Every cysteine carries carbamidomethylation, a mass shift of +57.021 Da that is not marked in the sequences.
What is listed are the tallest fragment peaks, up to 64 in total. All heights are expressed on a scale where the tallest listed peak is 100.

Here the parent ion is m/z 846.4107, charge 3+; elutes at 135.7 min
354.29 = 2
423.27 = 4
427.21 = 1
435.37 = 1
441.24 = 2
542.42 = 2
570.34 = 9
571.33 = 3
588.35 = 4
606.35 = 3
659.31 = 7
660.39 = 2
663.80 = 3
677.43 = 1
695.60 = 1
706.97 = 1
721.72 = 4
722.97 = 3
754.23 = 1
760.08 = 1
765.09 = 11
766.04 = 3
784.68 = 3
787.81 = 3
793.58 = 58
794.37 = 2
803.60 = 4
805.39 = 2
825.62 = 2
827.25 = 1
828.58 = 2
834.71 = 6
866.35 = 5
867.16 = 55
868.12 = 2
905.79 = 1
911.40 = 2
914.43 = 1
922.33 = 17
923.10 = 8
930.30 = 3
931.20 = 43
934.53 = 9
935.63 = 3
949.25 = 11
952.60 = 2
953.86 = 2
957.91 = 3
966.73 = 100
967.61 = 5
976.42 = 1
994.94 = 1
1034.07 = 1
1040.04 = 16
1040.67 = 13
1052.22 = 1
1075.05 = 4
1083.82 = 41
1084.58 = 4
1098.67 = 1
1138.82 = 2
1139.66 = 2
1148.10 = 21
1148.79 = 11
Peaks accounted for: 663.80: y(11)²⁺, 765.09: y(13)²⁺, 793.58: y(14)²⁺, 867.16: y(15)²⁺, 931.20: y(16)²⁺, 966.73: y(17)²⁺, 1040.04: y(18)²⁺, 1083.82: y(19)²⁺, 1148.10: y(20)²⁺, 805.39: b(7), 441.24: b(4)-H2O, 588.35: b(5)-H2O, 659.31: b(6)-H2O, 934.53: b(8)-H2O, 922.33: y(16)-H2O²⁺ or y(16)-NH3²⁺, 660.39: b(6)-H2O+i, 935.63: b(8)-H2O+i
First choice: ELESFAQFGSDLDEFTASK(+8)LER(+10)
Conf.: 0.99
Modifications: a heavy SILAC label on K19 and a heavy SILAC label on R22; Elemental formula: C99[13C]12H167N21[15N]6O40; Monoisotopic mass: 2536.2088 Da; Bonds covered: 9 of 21; Source protein: ATP synthase subunit alpha (atpA, A6QIU9); Precursor neutral mass: 2536.210 Da

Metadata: Organism(s): Staphylococcus aureus subsp. aureus str. Newman. The proteins were cleaved with trypsin. MS2 fragmentation method: CID. Low-resolution MS/MS; allow 0.5 m/z on fragment masses.